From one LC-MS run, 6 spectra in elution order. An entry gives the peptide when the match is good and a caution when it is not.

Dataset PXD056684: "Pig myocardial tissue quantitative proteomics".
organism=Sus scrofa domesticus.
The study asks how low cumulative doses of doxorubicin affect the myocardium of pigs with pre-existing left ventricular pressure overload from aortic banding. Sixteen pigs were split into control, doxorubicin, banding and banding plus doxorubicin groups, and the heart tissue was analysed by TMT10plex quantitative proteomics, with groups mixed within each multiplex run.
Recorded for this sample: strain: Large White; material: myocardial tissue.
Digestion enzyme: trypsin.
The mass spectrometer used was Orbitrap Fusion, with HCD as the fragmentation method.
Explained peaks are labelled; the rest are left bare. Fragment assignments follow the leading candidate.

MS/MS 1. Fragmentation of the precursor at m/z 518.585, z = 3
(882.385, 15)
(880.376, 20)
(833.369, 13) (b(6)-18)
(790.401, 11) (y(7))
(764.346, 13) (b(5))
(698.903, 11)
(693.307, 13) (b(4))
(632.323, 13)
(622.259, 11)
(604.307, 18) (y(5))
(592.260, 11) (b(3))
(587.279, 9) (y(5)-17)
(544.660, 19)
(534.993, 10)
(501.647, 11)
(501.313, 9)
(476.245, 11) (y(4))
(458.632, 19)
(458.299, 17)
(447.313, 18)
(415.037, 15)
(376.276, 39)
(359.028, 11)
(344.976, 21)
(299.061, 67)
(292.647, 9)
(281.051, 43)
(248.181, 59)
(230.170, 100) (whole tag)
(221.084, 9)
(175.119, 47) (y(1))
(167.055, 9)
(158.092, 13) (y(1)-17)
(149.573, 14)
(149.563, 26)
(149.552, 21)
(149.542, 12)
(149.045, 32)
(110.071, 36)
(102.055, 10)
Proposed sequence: [+229.1629]-DSC[+57.0215]TASVQVSDR [0.99]
Formula: C58[13C]4H105N18[15N]O25S

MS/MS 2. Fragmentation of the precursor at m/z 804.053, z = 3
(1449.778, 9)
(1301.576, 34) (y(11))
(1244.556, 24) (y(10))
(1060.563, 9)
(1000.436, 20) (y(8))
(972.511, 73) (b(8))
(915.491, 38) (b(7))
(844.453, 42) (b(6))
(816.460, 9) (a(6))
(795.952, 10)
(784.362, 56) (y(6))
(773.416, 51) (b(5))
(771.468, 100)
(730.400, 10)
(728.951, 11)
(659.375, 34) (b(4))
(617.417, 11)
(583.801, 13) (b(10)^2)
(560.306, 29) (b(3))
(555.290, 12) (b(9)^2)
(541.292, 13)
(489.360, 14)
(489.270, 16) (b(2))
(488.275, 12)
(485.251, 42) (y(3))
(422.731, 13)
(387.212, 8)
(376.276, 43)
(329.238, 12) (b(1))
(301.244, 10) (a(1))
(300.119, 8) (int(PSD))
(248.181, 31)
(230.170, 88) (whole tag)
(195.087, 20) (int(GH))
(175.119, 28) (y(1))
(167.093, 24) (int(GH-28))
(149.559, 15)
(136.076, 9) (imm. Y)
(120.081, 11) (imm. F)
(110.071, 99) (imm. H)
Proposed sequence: [+229.1629]-VC[+57.0215]AVNAAGHGPFSEPSDFYR [0.99]
Formula: C104[13C]4H157N28[15N]O32S

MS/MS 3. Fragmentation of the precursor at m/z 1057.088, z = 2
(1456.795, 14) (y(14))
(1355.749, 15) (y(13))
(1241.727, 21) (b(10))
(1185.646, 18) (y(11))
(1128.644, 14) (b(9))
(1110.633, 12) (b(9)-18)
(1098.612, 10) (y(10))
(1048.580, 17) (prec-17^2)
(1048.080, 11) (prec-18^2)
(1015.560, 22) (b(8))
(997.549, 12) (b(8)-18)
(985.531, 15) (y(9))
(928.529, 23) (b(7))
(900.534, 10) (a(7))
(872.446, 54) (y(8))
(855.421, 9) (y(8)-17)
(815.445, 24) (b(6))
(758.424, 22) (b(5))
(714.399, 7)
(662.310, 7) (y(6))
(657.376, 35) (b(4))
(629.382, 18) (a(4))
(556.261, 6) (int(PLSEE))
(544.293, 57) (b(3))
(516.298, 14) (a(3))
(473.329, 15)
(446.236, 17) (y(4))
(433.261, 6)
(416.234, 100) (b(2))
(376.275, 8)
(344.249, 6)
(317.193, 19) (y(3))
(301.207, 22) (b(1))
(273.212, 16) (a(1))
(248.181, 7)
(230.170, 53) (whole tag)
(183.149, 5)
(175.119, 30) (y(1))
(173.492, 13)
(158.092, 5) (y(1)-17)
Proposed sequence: [+229.1629]-ADQLTGLSLLPLSEEAAR [0.99]
Formula: C89[13C]4H158N23[15N]O31

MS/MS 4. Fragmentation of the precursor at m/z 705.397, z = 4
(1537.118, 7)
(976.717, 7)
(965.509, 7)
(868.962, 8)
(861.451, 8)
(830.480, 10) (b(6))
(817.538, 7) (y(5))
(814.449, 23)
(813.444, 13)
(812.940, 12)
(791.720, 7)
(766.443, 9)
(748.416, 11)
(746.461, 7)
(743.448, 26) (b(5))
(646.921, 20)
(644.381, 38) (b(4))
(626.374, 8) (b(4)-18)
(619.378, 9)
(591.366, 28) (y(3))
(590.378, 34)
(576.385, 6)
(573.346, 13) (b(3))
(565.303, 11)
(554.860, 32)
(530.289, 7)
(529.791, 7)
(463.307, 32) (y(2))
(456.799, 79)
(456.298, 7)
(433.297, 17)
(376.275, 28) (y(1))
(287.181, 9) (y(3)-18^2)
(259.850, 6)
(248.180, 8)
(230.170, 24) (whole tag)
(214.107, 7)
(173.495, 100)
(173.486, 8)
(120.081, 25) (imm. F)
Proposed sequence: [+229.1629]-ELTAVSNNAGVDNFGLGLLLQSK[+229.1629] [0.90]
Formula: C119[13C]8H210N30[15N]2O39

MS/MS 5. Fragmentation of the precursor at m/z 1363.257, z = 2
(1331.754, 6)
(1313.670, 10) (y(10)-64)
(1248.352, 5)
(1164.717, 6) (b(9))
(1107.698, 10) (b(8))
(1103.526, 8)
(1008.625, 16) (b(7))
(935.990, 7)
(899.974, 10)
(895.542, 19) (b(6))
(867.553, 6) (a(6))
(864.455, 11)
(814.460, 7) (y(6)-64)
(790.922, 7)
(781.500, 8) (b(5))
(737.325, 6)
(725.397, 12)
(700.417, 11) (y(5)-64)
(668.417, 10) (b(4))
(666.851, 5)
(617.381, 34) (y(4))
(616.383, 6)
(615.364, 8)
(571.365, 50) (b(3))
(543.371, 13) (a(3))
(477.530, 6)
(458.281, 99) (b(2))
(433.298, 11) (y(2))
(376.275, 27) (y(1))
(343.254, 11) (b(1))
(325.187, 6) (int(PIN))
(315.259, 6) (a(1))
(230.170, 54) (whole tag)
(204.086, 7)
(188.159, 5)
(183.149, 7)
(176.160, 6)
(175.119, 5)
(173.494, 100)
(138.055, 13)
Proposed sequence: [+229.1629]-LDLPINLVGLAPLC[+57.0215]ENM[+15.9949]PSGK[+229.1629] [0.99]
Formula: C115[13C]8H207N27[15N]2O35S2

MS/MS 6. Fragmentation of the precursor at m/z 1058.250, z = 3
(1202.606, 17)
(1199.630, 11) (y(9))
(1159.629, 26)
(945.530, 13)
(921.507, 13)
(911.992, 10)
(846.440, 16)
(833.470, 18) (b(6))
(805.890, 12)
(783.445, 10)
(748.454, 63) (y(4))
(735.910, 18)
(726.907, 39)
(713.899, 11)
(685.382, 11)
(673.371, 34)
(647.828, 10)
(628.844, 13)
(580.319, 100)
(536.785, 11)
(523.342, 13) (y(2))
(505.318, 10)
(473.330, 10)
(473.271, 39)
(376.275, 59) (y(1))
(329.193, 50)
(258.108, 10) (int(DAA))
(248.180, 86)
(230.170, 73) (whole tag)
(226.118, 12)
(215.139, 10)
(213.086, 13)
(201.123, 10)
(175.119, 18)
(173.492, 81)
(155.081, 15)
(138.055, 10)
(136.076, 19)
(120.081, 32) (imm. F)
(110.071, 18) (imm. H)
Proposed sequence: [+229.1629]-QSGAFLSTSEGLILQLVGDAAHPQFK[+229.1629] [0.60]; anything else [0.40]